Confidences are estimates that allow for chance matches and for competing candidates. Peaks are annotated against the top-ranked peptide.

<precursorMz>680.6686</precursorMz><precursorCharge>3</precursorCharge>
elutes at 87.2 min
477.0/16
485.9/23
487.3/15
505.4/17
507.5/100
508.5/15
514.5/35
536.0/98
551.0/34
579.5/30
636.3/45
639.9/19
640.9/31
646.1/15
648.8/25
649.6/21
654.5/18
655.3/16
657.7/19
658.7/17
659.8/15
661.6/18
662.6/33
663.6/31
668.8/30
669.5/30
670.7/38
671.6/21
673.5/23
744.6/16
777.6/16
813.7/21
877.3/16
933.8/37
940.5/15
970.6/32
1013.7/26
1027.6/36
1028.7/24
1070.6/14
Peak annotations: y4 487.3, b9-H2O++ 505.4, y10++ 507.5, b9++ 514.5, y11++ 551.0, b12-H2O++ 639.9, b12++ 648.8, y6 673.5, y7 744.6, b15++ 777.6, b17++ 877.3, b18++ 933.8, b8 940.5, y10 1013.7, b9 1027.6, b9 isotope 1028.7
Candidates, best first: {"GWLRD[+57.0215]PSASPGDAGEQAIR": 0.25, "GWLRDPSASPGD[+57.0215]AGEQAIR": 0.05, "something else": 0.70}
Observed mass: 2038.984 Da

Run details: Biological source: Homo sapiens. The study compares the proteome of ruptured (ulcerated) regions of human carotid atherosclerotic plaques with stable plaque tissue from the same specimens, using the PROTOMAP approach. Protease used: trypsin. Dissociation method: CID. MS2 resolution: low (0.5 m/z tolerance).